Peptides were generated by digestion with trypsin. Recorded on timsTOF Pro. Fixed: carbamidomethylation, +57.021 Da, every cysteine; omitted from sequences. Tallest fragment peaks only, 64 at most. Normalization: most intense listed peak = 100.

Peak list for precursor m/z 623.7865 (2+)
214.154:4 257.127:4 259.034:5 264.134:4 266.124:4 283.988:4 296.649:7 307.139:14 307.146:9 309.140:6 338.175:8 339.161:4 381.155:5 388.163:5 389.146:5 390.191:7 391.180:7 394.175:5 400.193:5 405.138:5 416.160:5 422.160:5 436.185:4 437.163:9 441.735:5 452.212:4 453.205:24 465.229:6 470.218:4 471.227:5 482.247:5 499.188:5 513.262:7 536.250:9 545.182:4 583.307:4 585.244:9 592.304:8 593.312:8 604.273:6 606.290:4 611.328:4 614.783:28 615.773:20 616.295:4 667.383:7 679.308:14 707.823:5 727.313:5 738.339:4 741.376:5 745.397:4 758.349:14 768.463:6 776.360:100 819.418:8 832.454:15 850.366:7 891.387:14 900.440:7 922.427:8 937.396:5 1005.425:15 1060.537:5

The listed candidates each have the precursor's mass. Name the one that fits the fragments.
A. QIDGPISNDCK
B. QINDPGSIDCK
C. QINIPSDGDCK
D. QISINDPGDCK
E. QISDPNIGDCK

QINDPGSIDCK (B).

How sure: 99%
Peak identities:
- y_2 +CK, 307.146
- y_6, 679.308
- y_7 +P, 776.360
- y_8 +D, 891.387
- y_9 +N, 1005.425
- b_4, 471.227
- y_3-NH3, 405.138
- y_5-H2O, 604.273
- y_7-H2O, 758.349
- b_3-NH3, 339.161
- b_4-H2O, 453.205
- b_9-H2O, 922.427
- a_2, 214.154
- parent-H2O 2+, 614.783
- internal-IDC, 389.146